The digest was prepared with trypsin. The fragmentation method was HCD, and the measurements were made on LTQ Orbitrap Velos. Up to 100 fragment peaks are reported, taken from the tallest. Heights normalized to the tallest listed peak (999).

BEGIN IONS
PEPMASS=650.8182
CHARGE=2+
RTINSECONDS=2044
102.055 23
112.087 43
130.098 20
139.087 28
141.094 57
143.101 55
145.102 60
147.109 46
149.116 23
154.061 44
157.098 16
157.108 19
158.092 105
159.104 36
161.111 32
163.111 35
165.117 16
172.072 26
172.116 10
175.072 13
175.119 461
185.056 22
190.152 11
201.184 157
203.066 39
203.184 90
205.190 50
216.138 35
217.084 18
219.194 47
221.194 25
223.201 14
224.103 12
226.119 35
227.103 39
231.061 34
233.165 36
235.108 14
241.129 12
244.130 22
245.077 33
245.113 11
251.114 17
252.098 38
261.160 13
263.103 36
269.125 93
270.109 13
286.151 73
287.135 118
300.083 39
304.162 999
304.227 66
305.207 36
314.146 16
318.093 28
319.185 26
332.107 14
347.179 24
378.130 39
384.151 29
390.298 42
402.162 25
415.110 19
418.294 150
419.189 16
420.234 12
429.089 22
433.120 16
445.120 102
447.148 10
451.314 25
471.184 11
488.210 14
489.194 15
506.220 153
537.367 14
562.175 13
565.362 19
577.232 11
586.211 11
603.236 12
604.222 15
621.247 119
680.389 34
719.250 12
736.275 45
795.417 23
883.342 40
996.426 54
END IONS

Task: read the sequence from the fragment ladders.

Precursor (2+) at m/z 650.8182: neutral mass 1299.622 Da.

Here is the y series, read from the C-terminus and starting from water plus a proton (19.018):
y1 175.119: +156.101 = R
y2 304.162: +129.043 = E
y3 419.189: +115.027 = D
y4 506.220: +87.031 = S
y5 621.247: +115.027 = D
y6 736.275: +115.028 = D
y7 883.342: +147.067 = F
Final y -> MH+: 417.29 = L/I with the terminal +304.21

With a proton (1.007) as the starting point, the b ladder from the N-terminus reads:
b1 418.294: +417.287 = L/I with the terminal +304.21
b2 565.362: +147.068 = F
b3 680.389: +115.027 = D
b4 795.417: +115.028 = D

The peptide that matches is [iTRAQ8plex]-LFDDSDER, with a calculated mass of 1299.625 Da. The steps do not tell L from I, so the letters chosen there are not shown by the ladders.

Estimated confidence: firm, 99%
Peak labels: 175.119 y1; 304.162 y2; 419.189 y3; 506.220 y4; 621.247 y5; 736.275 y6; 883.342 y7; 418.294 b1; 565.362 b2; 680.389 b3; 795.417 b4; 157.108 y1-H2O; 158.092 y1-NH3; 286.151 y2-H2O; 287.135 y2-NH3; 402.162 y3-NH3; 488.210 y4-H2O; 489.194 y4-NH3; 603.236 y5-H2O; 604.222 y5-NH3; 719.250 y6-NH3; 390.298 a1; 537.367 a2; 175.072 internal DS-CO; 185.056 internal DS-H2O; 203.066 internal DS; 217.084 internal DE-CO; 231.061 internal DD; 235.108 internal FD-CO; 245.077 internal DE; 263.103 internal FD; 300.083 internal DDS-H2O; 318.093 internal DDS; 332.107 internal SDE; 378.130 internal FDD; 433.120 internal DDSD; 102.055 immonium E; 112.087 immonium R-NH3; 305.207 tag ion